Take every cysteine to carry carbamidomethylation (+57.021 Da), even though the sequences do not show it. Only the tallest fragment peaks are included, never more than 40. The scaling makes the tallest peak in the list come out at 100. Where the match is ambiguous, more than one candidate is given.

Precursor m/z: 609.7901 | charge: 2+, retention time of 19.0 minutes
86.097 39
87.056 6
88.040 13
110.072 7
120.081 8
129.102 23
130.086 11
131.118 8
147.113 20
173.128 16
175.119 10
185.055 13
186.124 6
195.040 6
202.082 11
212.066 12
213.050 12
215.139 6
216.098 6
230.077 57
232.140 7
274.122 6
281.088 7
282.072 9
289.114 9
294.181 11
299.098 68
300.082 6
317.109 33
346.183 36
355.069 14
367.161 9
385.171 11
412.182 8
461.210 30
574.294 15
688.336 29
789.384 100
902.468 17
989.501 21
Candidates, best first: {"DNSITNIDNGR": "confident, 99%"}
PTMs: none
Calculated mass: 1217.5636 Da
Precursor mass error: +1.6 ppm
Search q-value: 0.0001
Observed mass: 1217.566 Da
Labelled peaks:
* 86.097 = immonium L/I
* 87.056 = immonium N
* 88.040 = a1
* 175.119 = y1
* 202.082 = a2
* 212.066 = b2-H2O
* 213.050 = b2-NH3
* 215.139 = IT internal
* 216.098 = TN internal
* 230.077 = b2
* 232.140 = y2
* 289.114 = a3
* 299.098 = b3-H2O
* 300.082 = b3-NH3
* 317.109 = b3
* 346.183 = y3
* 412.182 = b4-H2O
* 461.210 = y4
* 574.294 = y5
* 688.336 = y6
* 789.384 = y7
* 902.468 = y8
* 989.501 = y9

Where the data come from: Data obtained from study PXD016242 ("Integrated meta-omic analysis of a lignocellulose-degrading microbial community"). Recorded for this sample: organism: SEM1b microbial consortium (Ruminiclostridium thermocellum, Coprothermobacter proteolyticus, Methanothermobacter thermautotrophicus and others); material: cells from culture; medium: spruce cellulose medium; time: 23 h. For digestion, trypsin was used. Acquired on Q Exactive with HCD.